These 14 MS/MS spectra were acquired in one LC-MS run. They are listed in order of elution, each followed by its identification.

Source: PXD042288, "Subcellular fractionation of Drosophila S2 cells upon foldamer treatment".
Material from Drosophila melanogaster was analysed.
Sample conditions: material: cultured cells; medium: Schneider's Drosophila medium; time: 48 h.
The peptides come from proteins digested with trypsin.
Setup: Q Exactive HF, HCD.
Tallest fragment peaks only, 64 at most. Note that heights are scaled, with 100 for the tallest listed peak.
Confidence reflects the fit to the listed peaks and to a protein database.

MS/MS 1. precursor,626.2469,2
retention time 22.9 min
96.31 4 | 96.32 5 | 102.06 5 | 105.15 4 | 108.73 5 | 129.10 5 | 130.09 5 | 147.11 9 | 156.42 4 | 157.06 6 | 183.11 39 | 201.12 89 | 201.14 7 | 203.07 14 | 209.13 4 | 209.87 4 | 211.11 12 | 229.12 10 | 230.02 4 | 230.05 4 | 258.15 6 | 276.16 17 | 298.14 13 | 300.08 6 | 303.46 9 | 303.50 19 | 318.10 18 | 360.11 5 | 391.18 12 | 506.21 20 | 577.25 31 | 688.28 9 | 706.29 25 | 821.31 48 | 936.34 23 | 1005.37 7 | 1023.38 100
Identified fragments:
147.11: y1+
276.16: y2+
391.18: y3+
506.21: y4+
577.25: y5+
706.29: y6+
821.31: y7+
936.34: y8+
1023.38: y9+
229.12: b2+
129.10: y1-H2O+
130.09: y1-NH3+
258.15: y2-H2O+
688.28: y6-H2O+
1005.37: y9-H2O+
211.11: b2-H2O+
298.14: b3-H2O+
102.06: a1+
201.12: a2+
203.07: SD internal
318.10: SDD internal
360.11: DDE internal
Best match: EVSDDEADDEK
Probability: 0.99
Also possible: none close

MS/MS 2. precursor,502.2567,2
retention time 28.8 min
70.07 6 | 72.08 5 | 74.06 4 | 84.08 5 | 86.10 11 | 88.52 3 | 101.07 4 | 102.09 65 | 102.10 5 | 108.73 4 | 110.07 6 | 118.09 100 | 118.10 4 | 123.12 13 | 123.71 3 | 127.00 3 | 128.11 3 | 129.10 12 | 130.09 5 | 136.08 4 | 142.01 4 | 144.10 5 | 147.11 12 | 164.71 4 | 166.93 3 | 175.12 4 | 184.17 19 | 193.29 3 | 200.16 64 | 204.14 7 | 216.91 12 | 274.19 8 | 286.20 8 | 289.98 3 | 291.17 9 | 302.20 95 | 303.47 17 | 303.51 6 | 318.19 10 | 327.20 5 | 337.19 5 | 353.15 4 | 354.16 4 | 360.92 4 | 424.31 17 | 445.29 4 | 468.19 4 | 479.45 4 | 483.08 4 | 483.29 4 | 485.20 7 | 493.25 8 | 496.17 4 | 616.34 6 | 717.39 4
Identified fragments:
147.11: y1+
204.14: y2+
291.17: y3+
616.34: y6+
717.39: y7+
129.10: y1-H2O+
130.09: y1-NH3+
483.29: y5-H2O+
485.20: b5-H2O+
101.07: a1+
493.25: prec-H2O++
70.07: Imm-P
74.06: Imm-T
84.08: Imm-K-NH3
86.10: Imm-L/I
Best match: QSATDPLSGK
Probability: 0.90
Also possible: none close

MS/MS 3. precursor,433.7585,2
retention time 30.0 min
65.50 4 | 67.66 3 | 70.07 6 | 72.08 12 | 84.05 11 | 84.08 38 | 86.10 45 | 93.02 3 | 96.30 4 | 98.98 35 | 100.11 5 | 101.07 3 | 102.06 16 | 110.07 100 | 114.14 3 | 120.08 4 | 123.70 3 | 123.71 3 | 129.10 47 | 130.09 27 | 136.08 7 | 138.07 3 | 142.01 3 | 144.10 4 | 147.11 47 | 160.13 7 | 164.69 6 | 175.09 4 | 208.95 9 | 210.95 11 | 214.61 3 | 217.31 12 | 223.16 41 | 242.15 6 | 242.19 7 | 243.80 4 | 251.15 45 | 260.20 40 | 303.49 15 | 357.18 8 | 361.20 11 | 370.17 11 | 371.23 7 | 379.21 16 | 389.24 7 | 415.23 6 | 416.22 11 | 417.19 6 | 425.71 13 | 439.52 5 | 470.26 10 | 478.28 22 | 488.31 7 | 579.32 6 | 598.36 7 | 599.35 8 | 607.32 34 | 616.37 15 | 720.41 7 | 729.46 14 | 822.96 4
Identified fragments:
147.11: y1+
260.20: y2+
389.24: y3+
488.31: y4+
616.37: y5+
729.46: y6+
251.15: b2+
379.21: b3+
478.28: b4+
607.32: b5+
720.41: b6+
129.10: y1-H2O+
130.09: y1-NH3+
242.19: y2-H2O+
371.23: y3-H2O+
598.36: y5-H2O+
361.20: b3-H2O+
223.16: a2+
579.32: a5+
357.18: QVE internal
470.26: LQVE internal
72.08: Imm-V
84.05: Imm-E-H2O
84.08: Imm-K-NH3
86.10: Imm-L/I
101.07: Imm-Q
102.06: Imm-E
110.07: Imm-H
Best match: HLQVELK
Probability: 0.99
Also possible: none close

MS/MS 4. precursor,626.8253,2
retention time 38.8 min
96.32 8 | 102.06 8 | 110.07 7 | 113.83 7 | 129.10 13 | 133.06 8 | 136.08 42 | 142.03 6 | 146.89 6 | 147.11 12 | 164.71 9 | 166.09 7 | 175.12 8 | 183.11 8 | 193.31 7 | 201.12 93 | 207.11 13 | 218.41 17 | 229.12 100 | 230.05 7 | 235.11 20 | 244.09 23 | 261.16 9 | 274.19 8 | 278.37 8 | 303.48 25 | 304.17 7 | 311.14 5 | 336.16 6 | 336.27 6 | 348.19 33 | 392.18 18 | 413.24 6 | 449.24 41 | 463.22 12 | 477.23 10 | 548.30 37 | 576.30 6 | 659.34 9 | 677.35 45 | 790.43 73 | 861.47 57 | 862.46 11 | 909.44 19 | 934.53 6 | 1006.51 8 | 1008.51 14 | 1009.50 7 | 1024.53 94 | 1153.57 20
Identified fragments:
147.11: y1+
261.16: y2+
348.19: y3+
449.24: y4+
548.30: y5+
677.35: y6+
790.43: y7+
861.47: y8+
1024.53: y9+
1153.57: y10+
229.12: b2+
392.18: b3+
463.22: b4+
576.30: b5+
129.10: y1-H2O+
659.34: y6-H2O+
1006.51: y9-H2O+
201.12: a2+
207.11: YA-CO internal
235.11: YA internal
413.24: ALEV internal
477.23: EYAL internal
102.06: Imm-E
136.08: Imm-Y
Best match: VEYALEVTSNK
Probability: 0.99
Also possible: none close

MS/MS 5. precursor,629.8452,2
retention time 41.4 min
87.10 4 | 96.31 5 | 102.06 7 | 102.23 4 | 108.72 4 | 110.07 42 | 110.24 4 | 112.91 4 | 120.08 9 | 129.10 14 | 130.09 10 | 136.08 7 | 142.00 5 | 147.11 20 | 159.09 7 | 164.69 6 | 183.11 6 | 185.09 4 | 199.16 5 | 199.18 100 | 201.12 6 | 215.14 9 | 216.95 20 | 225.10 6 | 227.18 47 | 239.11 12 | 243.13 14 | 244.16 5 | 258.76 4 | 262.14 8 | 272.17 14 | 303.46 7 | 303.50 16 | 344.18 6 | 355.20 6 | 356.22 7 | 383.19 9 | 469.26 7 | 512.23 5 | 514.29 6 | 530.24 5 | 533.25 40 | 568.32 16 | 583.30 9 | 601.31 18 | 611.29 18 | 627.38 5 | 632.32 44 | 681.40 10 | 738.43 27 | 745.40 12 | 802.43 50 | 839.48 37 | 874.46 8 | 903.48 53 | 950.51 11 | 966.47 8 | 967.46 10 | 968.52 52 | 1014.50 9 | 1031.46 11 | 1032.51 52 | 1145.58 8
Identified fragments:
272.17: y2+
533.25: y4+
632.32: y5+
745.40: y6+
802.43: y7+
903.48: y8+
1032.51: y9+
1145.58: y10+
227.18: b2+
356.22: b3+
514.29: b5+
627.38: b6+
568.32: y5-CH4SO+
681.40: y6-CH4SO+
738.43: y7-CH4SO+
839.48: y8-CH4SO+
968.52: y9-CH4SO+
1014.50: y9-H2O+
199.18: a2+
215.14: LE-CO internal
243.13: LE internal
344.18: LET internal
102.06: Imm-E
Best match: LLETGLVNM(ox)PR
Probability: 0.99
Also possible: none close

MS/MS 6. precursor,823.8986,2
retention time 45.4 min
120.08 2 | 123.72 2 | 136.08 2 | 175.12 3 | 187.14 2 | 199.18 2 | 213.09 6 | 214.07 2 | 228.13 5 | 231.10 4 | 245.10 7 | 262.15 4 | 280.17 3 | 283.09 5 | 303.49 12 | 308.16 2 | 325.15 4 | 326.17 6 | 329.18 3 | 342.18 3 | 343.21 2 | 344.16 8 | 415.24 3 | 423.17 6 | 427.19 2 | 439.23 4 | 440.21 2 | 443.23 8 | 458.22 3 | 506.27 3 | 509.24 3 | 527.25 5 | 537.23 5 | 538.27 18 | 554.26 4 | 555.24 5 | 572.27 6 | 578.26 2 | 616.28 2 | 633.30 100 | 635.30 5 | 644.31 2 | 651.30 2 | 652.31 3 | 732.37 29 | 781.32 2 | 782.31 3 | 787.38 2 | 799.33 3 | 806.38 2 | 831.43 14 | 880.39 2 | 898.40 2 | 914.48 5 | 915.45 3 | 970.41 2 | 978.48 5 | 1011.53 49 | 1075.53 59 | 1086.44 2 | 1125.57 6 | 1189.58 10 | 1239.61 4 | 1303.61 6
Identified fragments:
175.12: y1+
262.15: y2+
423.17: y3+
633.30: y5+
732.37: y6+
831.43: y7+
978.48: y8+
1075.53: y9+
1189.58: y10+
1303.61: y11+
652.31: y11++
231.10: b2+
458.22: b4+
572.27: b5+
616.28: y5-NH3+
914.48: y8-CH4SO+
1011.53: y9-CH4SO+
1125.57: y10-CH4SO+
1239.61: y11-CH4SO+
213.09: b2-H2O+
326.17: b3-H2O+
440.21: b4-H2O+
554.26: b5-H2O+
555.24: b5-NH3+
799.33: b7-NH3+
898.40: b8-NH3+
228.13: LN internal
245.10: PM[+15.9949] internal
329.18: TLN internal
342.18: LNN internal
344.16: PM[+15.9949]V internal
439.23: LNNP internal
443.23: PM[+15.9949]VV internal
Best match: ETLNNPM[+15.9949]VVPIC[+58.0055]SR
Probability: 0.90
Also possible: none close

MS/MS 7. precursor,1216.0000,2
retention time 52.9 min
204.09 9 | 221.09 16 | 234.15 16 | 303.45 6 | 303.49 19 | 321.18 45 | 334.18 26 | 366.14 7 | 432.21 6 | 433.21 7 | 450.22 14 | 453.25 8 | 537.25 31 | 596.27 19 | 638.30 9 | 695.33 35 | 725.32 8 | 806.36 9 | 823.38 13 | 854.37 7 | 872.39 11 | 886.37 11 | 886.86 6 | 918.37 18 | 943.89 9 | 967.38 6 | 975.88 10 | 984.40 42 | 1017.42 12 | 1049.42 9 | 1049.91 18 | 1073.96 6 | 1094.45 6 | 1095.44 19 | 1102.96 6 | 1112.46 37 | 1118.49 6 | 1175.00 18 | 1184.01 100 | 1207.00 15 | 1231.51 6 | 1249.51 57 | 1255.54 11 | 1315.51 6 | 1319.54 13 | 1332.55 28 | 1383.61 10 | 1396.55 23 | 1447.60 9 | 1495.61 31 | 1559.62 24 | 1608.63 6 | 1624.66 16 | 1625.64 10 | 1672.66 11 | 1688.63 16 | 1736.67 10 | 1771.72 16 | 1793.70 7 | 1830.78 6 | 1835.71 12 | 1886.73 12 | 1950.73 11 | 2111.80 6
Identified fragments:
234.15: y2+
321.18: y3+
450.22: y4+
537.25: y5+
638.30: y6+
695.33: y7+
823.38: y8+
984.40: y9+
1112.46: y10+
1249.51: y11+
1396.55: y12+
1559.62: y13+
1688.63: y14+
1835.71: y15+
918.37: y15++
1950.73: y16+
975.88: y16++
1049.42: y17++
221.09: b2+
334.18: b3+
596.27: b5+
872.39: b7+
1319.54: b10+
1447.60: b11+
1608.63: b12+
1736.67: b13+
1793.70: b14+
432.21: y4-H2O+
806.36: y8-NH3+
967.38: y9-NH3+
1094.45: y10-H2O+
1095.44: y10-NH3+
1231.51: y11-H2O+
1332.55: y12-CH4SO+
1495.61: y13-CH4SO+
1624.66: y14-CH4SO+
1771.72: y15-CH4SO+
886.37: y15-CH4SO++
943.89: y16-CH4SO++
725.32: b6-H2O+
854.37: b7-H2O+
1017.42: b8-H2O+
1118.49: b9-CH4SO+
1383.61: b11-CH4SO+
1184.01: prec-CH4SO++
1207.00: prec-H2O++
433.21: GLFD internal
1049.91: y17++ 13C
Best match: YGLFDFEYM[+15.9949]HQC[+58.0055]QGTSESSK
Probability: 0.90
Also possible: none close

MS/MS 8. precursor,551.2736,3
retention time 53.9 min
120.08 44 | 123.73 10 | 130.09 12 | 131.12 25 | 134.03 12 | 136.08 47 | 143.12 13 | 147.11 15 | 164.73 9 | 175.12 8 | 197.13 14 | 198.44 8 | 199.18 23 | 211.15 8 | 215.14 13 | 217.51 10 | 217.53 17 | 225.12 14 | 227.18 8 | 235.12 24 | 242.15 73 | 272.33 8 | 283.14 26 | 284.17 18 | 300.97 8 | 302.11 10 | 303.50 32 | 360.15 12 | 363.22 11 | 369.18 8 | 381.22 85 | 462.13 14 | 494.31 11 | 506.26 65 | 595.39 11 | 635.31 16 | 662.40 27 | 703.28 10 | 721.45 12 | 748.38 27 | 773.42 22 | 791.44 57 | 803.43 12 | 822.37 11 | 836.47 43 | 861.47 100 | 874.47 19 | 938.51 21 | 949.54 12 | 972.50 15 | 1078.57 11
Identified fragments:
147.11: y1+
284.17: y2+
381.22: y3+
494.31: y4+
721.45: y6+
836.47: y7+
949.54: y8+
1078.57: y9+
242.15: b3+
703.28: b7+
130.09: y1-NH3+
363.22: y3-H2O+
462.13: C[+58.0055]GNE internal
Best match: AGLC[+58.0055]GNELDNLLPHK
Probability: 0.90
Also possible: none close
Likely interfering peptide: LQLLEPFDK, charge 2, m/z 551.81; its peaks: y4+ 506.26, y5+ 635.31, y6+ 748.38, y7+ 861.47

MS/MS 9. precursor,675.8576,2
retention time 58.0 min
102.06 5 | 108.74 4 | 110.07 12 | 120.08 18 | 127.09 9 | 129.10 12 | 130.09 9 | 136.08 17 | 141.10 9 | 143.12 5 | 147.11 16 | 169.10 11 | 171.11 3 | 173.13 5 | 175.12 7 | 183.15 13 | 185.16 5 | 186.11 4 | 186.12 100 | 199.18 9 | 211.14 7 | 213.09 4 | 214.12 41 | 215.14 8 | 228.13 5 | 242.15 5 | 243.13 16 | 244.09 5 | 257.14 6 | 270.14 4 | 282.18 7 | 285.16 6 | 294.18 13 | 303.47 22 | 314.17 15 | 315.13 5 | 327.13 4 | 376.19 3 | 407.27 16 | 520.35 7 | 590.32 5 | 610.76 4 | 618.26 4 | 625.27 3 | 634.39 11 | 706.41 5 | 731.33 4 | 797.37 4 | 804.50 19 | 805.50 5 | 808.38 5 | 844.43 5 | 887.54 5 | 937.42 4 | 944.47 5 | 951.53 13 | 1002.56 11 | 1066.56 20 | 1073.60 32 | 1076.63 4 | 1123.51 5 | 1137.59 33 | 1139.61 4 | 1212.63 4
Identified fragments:
147.11: y1+
294.18: y2+
407.27: y3+
520.35: y4+
634.39: y5+
804.50: y7+
951.53: y8+
1066.56: y9+
1137.59: y10+
214.12: b2+
285.16: b3+
129.10: y1-H2O+
130.09: y1-NH3+
887.54: y8-CH4SO+
1002.56: y9-CH4SO+
1073.60: y10-CH4SO+
186.12: a2+
143.12: VA-CO internal
171.11: VA internal
228.13: LN internal
120.08: Imm-F
Best match: NVADM(ox)GLNILFK
Probability: 0.99
Also possible: none close

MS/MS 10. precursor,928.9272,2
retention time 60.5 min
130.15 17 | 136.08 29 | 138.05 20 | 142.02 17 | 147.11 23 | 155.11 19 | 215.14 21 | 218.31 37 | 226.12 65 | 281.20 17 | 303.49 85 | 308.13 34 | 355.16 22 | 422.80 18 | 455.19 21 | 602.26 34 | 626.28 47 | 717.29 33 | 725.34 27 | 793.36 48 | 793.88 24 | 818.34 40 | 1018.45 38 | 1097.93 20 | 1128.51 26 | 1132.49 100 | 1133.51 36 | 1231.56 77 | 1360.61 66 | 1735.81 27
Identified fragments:
147.11: y1+
308.13: y2+
455.19: y3+
602.26: y4+
717.29: y5+
818.34: y6+
1018.45: y8+
1132.49: y9+
1231.56: y10+
1360.61: y11+
793.36: y13++
626.28: b6+
725.34: b7+
215.14: IT internal
226.12: PQ internal
355.16: PQE internal
Best match: VGDPQEVNSITDFFC[+58.0055]K
Probability: 0.90
Also possible: none close

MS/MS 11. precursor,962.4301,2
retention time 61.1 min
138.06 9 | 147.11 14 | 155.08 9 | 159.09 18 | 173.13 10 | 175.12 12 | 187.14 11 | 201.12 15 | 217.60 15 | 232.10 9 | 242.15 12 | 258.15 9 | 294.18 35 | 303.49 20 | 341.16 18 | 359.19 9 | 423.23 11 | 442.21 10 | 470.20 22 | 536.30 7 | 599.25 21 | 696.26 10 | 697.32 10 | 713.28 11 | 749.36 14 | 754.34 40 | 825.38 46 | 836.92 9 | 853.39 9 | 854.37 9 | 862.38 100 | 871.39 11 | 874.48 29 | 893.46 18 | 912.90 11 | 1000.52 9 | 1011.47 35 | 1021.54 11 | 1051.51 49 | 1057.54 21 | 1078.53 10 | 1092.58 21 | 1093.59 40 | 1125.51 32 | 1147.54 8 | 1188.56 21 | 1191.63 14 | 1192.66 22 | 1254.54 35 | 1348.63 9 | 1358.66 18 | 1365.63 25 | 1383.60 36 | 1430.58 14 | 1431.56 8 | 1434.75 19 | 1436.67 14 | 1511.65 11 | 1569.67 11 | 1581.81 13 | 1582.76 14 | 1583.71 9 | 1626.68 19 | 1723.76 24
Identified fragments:
147.11: y1+
294.18: y2+
423.23: y3+
536.30: y4+
697.32: y5+
754.34: y6+
825.38: y7+
1011.47: y8+
1125.51: y9+
1254.54: y10+
1383.60: y11+
1569.67: y12+
1626.68: y13+
1723.76: y14+
862.38: y14++
912.90: y15++
201.12: b2+
173.13: a2+
155.08: PG internal
341.16: PGW internal
442.21: TPGW internal
470.20: PGWE internal
599.25: PGWEE internal
159.09: Imm-W
Best match: VTPGWEENWAGC[+58.0055]LEFK
Probability: 0.90
Also possible: none close

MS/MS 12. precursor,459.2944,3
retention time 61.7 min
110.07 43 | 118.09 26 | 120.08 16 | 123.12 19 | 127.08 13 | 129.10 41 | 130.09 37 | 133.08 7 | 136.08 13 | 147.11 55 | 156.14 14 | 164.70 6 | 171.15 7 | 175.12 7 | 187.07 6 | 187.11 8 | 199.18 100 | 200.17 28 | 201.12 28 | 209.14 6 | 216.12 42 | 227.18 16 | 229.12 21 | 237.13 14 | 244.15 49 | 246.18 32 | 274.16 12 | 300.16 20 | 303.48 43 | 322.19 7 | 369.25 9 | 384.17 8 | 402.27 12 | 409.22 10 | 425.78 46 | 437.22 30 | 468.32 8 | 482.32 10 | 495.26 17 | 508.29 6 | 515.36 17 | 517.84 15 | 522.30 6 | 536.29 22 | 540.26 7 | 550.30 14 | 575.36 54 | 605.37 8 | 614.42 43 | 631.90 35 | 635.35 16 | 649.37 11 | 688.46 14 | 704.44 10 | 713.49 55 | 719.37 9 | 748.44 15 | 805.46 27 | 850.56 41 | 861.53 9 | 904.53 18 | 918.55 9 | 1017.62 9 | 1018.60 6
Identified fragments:
147.11: y1+
246.18: y2+
402.27: y4+
515.36: y5+
614.42: y6+
713.49: y7+
850.56: y8+
425.78: y8++
482.32: y9++
517.84: y10++
575.36: y11++
631.90: y12++
227.18: b2+
129.10: y1-H2O+
130.09: y1-NH3+
199.18: a2+
187.07: DA internal
201.12: LD-CO internal
209.14: HV-CO internal
229.12: LD internal
237.13: HV internal
300.16: LDA internal
322.19: ALH internal
369.25: VVLG internal
437.22: DALH internal
110.07: Imm-H
Best match: LLDALHVVLGVVK
Probability: 0.99
Also possible: none close

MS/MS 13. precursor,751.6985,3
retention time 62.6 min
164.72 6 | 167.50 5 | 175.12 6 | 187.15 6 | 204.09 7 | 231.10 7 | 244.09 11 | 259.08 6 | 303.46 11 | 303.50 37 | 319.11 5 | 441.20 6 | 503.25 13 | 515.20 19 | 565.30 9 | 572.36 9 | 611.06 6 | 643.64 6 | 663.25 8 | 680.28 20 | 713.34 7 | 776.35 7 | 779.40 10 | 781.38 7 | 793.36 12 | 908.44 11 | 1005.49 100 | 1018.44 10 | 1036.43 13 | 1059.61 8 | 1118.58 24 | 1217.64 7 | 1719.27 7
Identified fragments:
565.30: y5+
779.40: y7+
908.44: y8+
1005.49: y9+
503.25: y9++
1118.58: y10+
1217.64: y11+
680.28: b6+
793.36: b7+
1036.43: b9+
259.08: b2-H2O+
515.20: b5-H2O+
663.25: b6-NH3+
1018.44: b9-H2O+
244.09: NE internal
441.20: PEDV internal
Best match: EM(ox)ANAFINEVLPEDVFSSPK
Probability: 0.90
Also possible: none close

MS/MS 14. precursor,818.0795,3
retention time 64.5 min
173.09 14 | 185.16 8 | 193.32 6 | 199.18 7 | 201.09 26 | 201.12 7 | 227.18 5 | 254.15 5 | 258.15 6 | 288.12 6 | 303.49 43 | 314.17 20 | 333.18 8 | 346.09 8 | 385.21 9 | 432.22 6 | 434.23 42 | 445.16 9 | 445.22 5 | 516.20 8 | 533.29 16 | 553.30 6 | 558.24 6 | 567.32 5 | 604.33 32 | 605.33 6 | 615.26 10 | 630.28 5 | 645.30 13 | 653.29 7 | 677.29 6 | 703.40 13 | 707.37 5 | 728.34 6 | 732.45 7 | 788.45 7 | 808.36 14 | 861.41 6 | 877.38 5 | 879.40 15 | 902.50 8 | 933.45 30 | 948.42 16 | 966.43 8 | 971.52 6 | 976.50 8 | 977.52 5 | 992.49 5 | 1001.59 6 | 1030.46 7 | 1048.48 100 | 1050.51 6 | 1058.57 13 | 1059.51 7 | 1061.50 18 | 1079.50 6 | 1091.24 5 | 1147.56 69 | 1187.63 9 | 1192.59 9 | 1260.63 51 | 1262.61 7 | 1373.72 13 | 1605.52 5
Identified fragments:
333.18: y3+
434.23: y4+
533.29: y5+
604.33: y6+
703.40: y7+
933.45: y9+
1048.48: y10+
1147.56: y11+
1260.63: y12+
1373.72: y13+
201.09: b2+
314.17: b3+
385.21: b4+
645.30: b6+
808.36: b7+
879.40: b8+
966.43: b9+
1079.50: b10+
1192.59: b11+
258.15: y2-H2O+
1030.46: y10-H2O+
948.42: b9-H2O+
1061.50: b10-H2O+
173.09: a2+
199.18: LI-CO internal
201.12: SL internal
227.18: LI internal
288.12: TGE internal
346.09: DDD internal
445.16: VDDD internal
Best match: AELAC[+58.0055]VYASLILVDDDVAVTGEK
Probability: 0.90
Also possible: none close